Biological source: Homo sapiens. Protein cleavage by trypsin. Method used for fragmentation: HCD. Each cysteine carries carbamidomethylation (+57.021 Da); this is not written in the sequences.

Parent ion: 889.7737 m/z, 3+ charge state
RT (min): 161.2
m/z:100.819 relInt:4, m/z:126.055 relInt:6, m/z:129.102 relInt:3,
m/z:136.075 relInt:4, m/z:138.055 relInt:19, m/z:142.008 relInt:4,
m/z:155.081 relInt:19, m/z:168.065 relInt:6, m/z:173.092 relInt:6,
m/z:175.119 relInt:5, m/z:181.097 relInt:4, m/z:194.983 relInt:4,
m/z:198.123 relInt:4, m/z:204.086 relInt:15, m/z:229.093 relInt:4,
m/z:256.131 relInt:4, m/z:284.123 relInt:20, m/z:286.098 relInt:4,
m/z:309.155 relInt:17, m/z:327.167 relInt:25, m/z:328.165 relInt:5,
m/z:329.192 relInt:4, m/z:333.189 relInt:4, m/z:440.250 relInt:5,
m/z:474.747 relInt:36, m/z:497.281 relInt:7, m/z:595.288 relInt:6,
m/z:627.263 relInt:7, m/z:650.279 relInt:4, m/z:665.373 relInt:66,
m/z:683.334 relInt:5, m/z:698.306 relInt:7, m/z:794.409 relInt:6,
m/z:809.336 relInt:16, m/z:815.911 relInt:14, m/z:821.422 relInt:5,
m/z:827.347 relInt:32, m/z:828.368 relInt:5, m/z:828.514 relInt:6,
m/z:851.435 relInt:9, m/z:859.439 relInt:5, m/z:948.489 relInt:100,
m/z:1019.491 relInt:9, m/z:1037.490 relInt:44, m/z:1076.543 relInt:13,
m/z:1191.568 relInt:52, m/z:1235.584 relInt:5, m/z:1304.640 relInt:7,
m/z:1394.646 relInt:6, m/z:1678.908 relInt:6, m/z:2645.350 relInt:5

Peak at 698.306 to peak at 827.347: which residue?
The gap equals 129.041 and corresponds to glutamate (E), which has a residue mass of 129.043.

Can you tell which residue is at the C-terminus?
Arginine, symbol R.

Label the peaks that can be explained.
internal-GP = 155.081; y1 = 175.119; internal-PGE = 284.123; internal-PTQ-H2O = 309.155; internal-PTQ = 327.167; y3 = 329.192; y7(2+) = 333.189; internal-LPTQ = 440.250; y10(2+) = 474.747; y5 = 497.281; b8 = 627.263; y7 = 665.373; b9 = 698.306; y8 = 794.409; b10-H2O = 809.336; y17(2+) = 815.911; b10 = 827.347; y9 = 851.435; y10 = 948.489; b12-H2O = 1019.491; b12 = 1037.490; y12 = 1076.543; y13 = 1191.568; b14 = 1235.584; y14 = 1304.640

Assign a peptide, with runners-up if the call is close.
SAGPGGAEAEPLPTQLN(deam)GAPGEPAPAGPR - very strong

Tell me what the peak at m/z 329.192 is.
m/z 329.192 is y3: the last 3 residues (GPR), charge 1+.

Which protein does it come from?
Alpha-2A adrenergic receptor (ADRA2A, P08913), residues 273 to 301.